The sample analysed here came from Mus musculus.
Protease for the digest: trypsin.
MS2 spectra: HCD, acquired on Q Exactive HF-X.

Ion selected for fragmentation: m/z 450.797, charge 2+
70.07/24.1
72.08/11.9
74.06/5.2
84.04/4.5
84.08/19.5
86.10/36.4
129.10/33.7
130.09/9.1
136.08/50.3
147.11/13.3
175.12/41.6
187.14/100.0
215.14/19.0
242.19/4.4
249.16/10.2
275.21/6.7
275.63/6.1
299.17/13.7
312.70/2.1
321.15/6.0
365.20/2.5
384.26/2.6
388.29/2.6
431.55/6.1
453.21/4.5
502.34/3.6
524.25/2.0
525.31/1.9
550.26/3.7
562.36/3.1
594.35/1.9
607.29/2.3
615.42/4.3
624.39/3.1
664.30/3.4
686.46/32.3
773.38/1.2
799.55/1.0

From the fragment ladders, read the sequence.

Precursor m/z 450.797, charge 2+, neutral mass 899.579 Da.

The y ions, taken from the C-terminus, build up from water plus a proton (19.018):
y1 147.11: +128.09 = K
y2 275.21: +128.10 = K
y3 388.29: +113.08 = L/I
y4 502.34: +114.05 = N
y5 615.42: +113.08 = L/I
y6 686.46: +71.04 = A
y7 799.55: +113.09 = L/I
From the final y ion to the whole peptide (MH+): 101.04 = T

So the match is TIALNLKK, and its mass works out to 899.580 Da. Caveat: nothing in these steps tells L from I.

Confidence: 99%
Fragment ions: y1 (147.11), y2 (275.21), y3 (388.29), y4 (502.34), y5 (615.42), y6 (686.46), y7 (799.55), b2 (215.14), y1-H2O (129.10), y1-NH3 (130.09), a1 (74.06), a2 (187.14), int. LK (242.19), int. ALN (299.17), imm K-NH3 (84.08), imm L/I (86.10)
Likely co-fragmented peptide: QHYPYGGPYDR (3+), giving y1 (175.12), y3 (453.21), y4 (550.26), y5 (607.29), y6 (664.30)